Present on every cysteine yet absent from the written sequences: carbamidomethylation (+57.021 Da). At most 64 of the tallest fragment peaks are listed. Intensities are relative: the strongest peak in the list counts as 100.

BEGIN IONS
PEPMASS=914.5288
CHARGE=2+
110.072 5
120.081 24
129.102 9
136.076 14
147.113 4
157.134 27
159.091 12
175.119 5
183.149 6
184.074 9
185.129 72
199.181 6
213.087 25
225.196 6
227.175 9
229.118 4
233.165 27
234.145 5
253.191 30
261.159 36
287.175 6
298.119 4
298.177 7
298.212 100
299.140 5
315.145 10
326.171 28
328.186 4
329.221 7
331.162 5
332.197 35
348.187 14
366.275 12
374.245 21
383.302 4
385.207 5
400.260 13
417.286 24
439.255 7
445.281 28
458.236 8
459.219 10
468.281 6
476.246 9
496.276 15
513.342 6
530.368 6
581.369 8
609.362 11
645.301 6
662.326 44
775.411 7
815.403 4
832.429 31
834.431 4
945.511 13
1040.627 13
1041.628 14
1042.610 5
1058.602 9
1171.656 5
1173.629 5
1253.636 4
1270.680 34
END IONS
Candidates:
* ALLFLPDIIGIWQNSK (fairly high)
PTMs: none; Formula: C88H138N20O22; Error: +7.4 ppm; Cleavages seen: 14 of 15; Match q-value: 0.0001; Protein: Dienelactone hydrolase (NCU07127, Q7S6C5); Location: 24-39; Protein's organism: Neurospora crassa; Precursor neutral mass: 1827.043 Da; Order not shown by the fragments: A1-L2
Marked peaks: 120.081 is F immonium, 129.102 is y_1-H2O, 147.113 is y_1, 157.134 is a_2, 159.091 is W immonium, 185.129 is b_2, 199.181 is internal-LL-CO, 213.087 is internal-PD, 227.175 is internal-LL, 229.118 is internal-DI, 233.165 is internal-LF-CO, 234.145 is y_2, 261.159 is internal-LF, 298.212 is b_3, 315.145 is internal-WQ, 326.171 is internal-LPD, 331.162 is y_3-NH3, 348.187 is y_3, 374.245 is internal-LLF, 417.286 is a_4, 439.255 is internal-LPDI, 445.281 is b_4, 458.236 is y_4-H2O, 459.219 is y_4-NH3, 476.246 is y_4, 496.276 is internal-PDIIG, 609.362 is internal-PDIIGI, 645.301 is y_5-NH3, 662.326 is y_5, 775.411 is y_6, 815.403 is y_7-NH3, 832.429 is y_7, 945.511 is y_8, 1058.602 is y_9, 1173.629 is y_10, 1270.680 is y_11

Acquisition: Sample source (organism): Neurospora crassa. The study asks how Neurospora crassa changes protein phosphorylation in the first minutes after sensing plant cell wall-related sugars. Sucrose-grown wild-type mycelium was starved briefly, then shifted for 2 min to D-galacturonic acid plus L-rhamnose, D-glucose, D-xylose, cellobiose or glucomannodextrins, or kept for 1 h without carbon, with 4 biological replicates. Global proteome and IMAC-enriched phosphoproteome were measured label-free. Recorded for this sample: strain: FGSC 2489; genotype: wild type; medium: Vogel's salts, pre-grown on 2% sucrose; treatment: glucomannodextrins; dose: 2 mM; time: 2 minute. The protease used was trypsin. Source instrument: Q Exactive.